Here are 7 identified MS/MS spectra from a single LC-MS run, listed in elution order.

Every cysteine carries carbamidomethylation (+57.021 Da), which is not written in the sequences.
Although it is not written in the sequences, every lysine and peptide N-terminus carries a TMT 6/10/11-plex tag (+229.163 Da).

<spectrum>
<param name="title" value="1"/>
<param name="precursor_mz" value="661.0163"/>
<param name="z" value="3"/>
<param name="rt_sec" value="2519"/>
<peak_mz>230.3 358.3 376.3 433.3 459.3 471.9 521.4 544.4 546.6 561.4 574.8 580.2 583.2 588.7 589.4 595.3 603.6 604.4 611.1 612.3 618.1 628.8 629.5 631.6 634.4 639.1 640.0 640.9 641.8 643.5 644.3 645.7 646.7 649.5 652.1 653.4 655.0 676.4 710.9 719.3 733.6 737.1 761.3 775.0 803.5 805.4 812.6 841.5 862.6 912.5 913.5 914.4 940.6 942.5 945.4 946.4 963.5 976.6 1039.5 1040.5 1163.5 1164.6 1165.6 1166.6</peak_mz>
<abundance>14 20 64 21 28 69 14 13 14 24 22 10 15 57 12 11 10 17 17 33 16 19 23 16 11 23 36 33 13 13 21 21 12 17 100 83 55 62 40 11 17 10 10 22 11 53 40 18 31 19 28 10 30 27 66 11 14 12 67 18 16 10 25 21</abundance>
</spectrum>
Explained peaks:
376.3 y(1)+ +K
433.3 y(2)+ +G
561.4 y(3)+ +Q
676.4 y(4)+ +D
805.4 y(5)+ +E
942.5 y(6)+ +H
471.9 y(6)++
521.4 y(7)++ +V
812.6 y(12)++
358.3 b(1)+ +Q
841.5 b(5)+
940.6 b(6)+ +V
1039.5 b(7)+ +V
588.7 b(8)++ +H
653.4 b(9)++ +E
710.9 b(10)++ +D
775.0 b(11)++ +Q
803.5 b(12)++ or y(12)-H2O++
655.0 precursor-H2O+++
1040.5 b(7)+ M+1
Putative IDs:
1. QPQEEVVHEDQGK | firm, 99%
Mods: only the fixed ones
Order not shown by the fragments: P2-E5

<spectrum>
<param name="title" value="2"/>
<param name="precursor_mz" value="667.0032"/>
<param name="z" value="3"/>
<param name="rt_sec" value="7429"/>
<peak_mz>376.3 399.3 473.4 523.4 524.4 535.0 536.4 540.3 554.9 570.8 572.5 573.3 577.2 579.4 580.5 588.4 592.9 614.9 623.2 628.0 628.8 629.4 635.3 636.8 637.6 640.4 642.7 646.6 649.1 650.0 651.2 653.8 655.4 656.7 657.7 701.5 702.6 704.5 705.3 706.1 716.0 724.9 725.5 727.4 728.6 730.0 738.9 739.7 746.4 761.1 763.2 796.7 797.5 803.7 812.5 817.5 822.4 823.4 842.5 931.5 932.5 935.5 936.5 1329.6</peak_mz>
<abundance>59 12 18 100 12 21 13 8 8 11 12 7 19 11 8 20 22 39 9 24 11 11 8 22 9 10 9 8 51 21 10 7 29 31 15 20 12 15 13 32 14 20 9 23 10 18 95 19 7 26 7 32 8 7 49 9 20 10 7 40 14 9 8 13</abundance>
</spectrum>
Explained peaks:
376.3 y(1)+ +K
523.4 y(2)+ +F
727.4 y(4)+ +GF
842.5 y(5)+ +D
535.0 y(7)++ +PE
649.1 y(9)++ +NN
817.5 b(4)+
931.5 b(5)+ +N
579.4 b(7)++ +PE
636.8 b(8)++ +D
1329.6 b(9)+ +G
738.9 b(10)++ +F
812.5 b(11)++ +F
628.0 b(8)-H2O++
730.0 b(10)-H2O++
524.4 y(2)+ M+1
728.6 y(4)+ M+1
932.5 b(5)+ M+1
Putative IDs:
1. YYFNNPEDGFFK | firm, 99%
Mods: only the fixed ones
Order not shown by the fragments: Y1-F3, P6-E7

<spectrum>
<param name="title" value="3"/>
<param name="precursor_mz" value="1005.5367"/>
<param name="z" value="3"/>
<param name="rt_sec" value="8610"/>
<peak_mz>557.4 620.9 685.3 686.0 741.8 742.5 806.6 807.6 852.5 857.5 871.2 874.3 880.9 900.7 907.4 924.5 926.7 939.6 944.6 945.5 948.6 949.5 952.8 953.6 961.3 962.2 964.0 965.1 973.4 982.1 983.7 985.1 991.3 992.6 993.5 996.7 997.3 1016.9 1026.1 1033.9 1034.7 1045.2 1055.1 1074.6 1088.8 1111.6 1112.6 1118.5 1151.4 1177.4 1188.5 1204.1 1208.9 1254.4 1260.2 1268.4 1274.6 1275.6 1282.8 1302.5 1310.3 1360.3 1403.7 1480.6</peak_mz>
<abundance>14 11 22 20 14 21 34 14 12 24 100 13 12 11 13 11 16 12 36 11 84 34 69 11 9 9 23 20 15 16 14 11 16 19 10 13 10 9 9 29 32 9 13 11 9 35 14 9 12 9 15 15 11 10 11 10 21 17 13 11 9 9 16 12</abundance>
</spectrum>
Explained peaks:
948.6 y(8)+
1111.6 y(9)+ +Y
1274.6 y(10)+ +Y
1403.7 y(11)+ +E
620.9 b(7)++
806.6 b(10)++ +ELE
871.2 b(11)++ +E
952.8 b(12)++ +Y
949.5 y(8)+ M+1
1112.6 y(9)+ M+1
1275.6 y(10)+ M+1
Putative IDs:
1. LKQPSEVELEEYYPAFLDMVR | good, 90%
Mods: only the fixed ones
Order not shown by the fragments: L1-V7, E8-E10, P14-R21

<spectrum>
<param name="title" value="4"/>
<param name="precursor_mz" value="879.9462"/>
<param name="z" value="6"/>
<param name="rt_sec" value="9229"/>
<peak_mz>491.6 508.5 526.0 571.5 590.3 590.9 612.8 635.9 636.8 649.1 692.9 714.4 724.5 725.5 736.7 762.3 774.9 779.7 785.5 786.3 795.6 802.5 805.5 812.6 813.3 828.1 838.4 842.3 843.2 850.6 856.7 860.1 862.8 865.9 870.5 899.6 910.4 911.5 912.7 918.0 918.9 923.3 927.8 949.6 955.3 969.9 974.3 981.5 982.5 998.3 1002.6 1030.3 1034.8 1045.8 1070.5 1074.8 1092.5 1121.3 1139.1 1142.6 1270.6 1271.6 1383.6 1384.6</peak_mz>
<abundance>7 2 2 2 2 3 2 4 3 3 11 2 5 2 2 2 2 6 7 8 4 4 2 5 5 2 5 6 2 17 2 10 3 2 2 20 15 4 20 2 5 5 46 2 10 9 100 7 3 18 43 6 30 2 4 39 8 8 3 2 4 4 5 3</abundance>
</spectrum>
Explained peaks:
918.0 y(13)++
998.3 y(22)+++
724.5 b(4)+
795.6 b(5)+ +A
910.4 b(6)+ +D
981.5 b(7)+ +A
1270.6 b(9)+ +CE
1383.6 b(10)+ +L
899.6 b(13)++ +WID
725.5 b(4)+ M+1
911.5 b(6)+ M+1
982.5 b(7)+ M+1
1384.6 b(10)+ M+1
Putative IDs:
1. MFSEADACELWIDEKEQWLNNMQIPEKLEDLEVIQHR | good, 90%
Mods: only the fixed ones
Order not shown by the fragments: M1-E4, C8-E9, W11-D13, E14-K15, E16-I24, P25-R37

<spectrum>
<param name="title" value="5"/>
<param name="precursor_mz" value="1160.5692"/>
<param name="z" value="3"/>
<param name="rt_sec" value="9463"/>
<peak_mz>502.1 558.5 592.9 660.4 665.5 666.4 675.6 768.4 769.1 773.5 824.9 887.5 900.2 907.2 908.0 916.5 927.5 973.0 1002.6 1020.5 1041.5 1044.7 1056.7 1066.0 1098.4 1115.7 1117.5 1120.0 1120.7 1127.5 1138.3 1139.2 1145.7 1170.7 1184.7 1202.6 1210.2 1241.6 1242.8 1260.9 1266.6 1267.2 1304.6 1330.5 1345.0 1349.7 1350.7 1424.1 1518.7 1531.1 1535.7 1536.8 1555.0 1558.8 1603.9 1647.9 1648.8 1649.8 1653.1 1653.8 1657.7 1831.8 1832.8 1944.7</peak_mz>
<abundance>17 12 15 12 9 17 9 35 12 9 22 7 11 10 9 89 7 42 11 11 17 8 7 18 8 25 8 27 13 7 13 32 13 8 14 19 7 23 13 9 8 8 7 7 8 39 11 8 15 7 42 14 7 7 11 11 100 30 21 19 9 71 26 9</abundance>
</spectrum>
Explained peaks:
665.5 y(5)+
927.5 y(7)+ +DF
1041.5 y(8)+ +N
1241.6 y(10)+ +AE
1831.8 y(15)+
916.5 y(15)++
1944.7 y(16)+ +L
973.0 y(16)++
1066.0 y(17)++ +W
1139.2 y(18)++ +F
660.4 b(4)+
773.5 b(5)+ +I
887.5 b(6)+ +N
1002.6 b(7)+ +D
1115.7 b(8)+ +I
558.5 b(8)++
1202.6 b(9)+ +S
1349.7 b(10)+ +F
675.6 b(10)++
1535.7 b(11)+ +W
768.4 b(11)++
1648.8 b(12)+ +L
1120.0 b(17)++
1603.9 b(25)++
1653.1 b(26)++ +V
1184.7 b(9)-H2O+
1518.7 y(12)+ or b(11)-NH3+
1242.8 y(10)+ M+1
1350.7 b(10)+ M+1
1536.8 b(11)+ M+1
1649.8 b(12)+ M+1
1832.8 y(15)+ M+1
Putative IDs:
1. YPAVINDISFWLPSENYAENDFYDLVR | firm, 99%
Mods: only the fixed ones
Order not shown by the fragments: Y1-V4, P13-Y17, A18-E19, D21-F22, Y23-L25

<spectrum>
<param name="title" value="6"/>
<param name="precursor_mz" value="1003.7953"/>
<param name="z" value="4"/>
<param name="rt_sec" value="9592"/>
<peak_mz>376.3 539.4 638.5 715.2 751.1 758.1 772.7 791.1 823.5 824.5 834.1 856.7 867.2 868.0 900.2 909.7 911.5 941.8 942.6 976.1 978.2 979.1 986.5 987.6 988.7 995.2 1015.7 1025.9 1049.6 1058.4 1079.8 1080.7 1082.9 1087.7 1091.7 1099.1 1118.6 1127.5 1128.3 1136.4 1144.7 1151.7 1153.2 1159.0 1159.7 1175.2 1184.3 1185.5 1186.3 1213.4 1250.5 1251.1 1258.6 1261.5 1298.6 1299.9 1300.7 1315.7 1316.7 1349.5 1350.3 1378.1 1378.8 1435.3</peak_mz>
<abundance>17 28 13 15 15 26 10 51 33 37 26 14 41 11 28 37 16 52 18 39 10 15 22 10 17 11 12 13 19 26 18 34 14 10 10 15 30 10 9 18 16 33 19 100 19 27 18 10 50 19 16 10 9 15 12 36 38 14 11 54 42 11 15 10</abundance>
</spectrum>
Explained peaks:
376.3 y(1)+ +K
539.4 y(2)+ +Y
638.5 y(3)+ +V
823.5 y(5)+ +GQ
986.5 y(6)+ +Y
1087.7 y(7)+ +T
1144.7 y(8)+ +G
1258.6 y(9)+ +N
1315.7 y(10)+ +G
1159.7 b(9)+
715.2 b(11)++ +LR
772.7 b(12)++ +D
856.7 b(14)++ +PA
941.8 b(16)++ +GI
1079.8 b(18)++ +FE
1136.4 b(19)++ +L
1250.5 b(21)++ +VE
1299.9 b(22)++ +V
1349.5 b(23)++ +V
1378.1 b(24)++ +G
1298.6 y(10)-NH3+
987.6 y(6)+ M+1
1316.7 y(10)+ M+1
Putative IDs:
1. SLVDIDLSSLRDPAGIFELVEVVGNGTYGQVYK | firm, 99%
Mods: only the fixed ones
Order not shown by the fragments: S1-S9, L10-R11, P13-A14, G15-I16, F17-E18, V20-E21, G29-Q30

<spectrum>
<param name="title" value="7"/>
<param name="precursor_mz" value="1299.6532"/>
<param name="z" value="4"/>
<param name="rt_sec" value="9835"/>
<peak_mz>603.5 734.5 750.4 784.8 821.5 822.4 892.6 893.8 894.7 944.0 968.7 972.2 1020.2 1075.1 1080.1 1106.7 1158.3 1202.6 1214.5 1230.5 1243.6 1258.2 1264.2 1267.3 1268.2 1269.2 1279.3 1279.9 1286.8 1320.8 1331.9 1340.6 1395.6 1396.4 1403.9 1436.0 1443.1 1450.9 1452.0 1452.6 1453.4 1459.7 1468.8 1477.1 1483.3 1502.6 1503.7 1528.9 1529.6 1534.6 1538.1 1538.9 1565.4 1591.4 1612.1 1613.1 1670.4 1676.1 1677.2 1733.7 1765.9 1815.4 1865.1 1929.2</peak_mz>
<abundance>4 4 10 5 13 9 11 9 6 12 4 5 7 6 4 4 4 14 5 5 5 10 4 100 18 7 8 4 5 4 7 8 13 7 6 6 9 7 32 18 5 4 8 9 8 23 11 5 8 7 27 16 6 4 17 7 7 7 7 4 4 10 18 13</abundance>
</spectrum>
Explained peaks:
750.4 y(4)+
821.5 y(5)+ +A
892.6 y(6)+ +A
1106.7 y(8)+ +DV
1340.6 y(10)+ +SM(ox)
1468.8 y(11)+ +Q
944.0 b(12)++
972.2 b(13)++ +G
1080.1 b(15)++ +TD
1202.6 b(17)++ +ML
1395.6 b(20)++ +EEQ
1452.0 b(21)++ +I
1502.6 b(22)++ +T
1676.1 b(25)++ +AFE
1815.4 b(27)++ +DY
1528.9 b(23)-H2O++
1538.1 b(23)++ or y(36)+++
Putative IDs:
1. LQIQCVVEDDKVGTDMLEEQITAFEDYVQSM(ox)DVAAFNKI | good, 95%
Mods: oxidation on M31
Order not shown by the fragments: L1-V12, T14-D15, M16-L17, E18-Q20, A23-E25, D26-Y27, S30-M31, D32-V33, F36-I39

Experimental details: Sample organism: Homo sapiens. Cleaved with trypsin. Which instrument and fragmentation? Orbitrap Fusion Lumos and CID. Low-resolution MS/MS; allow 0.5 m/z on fragment masses.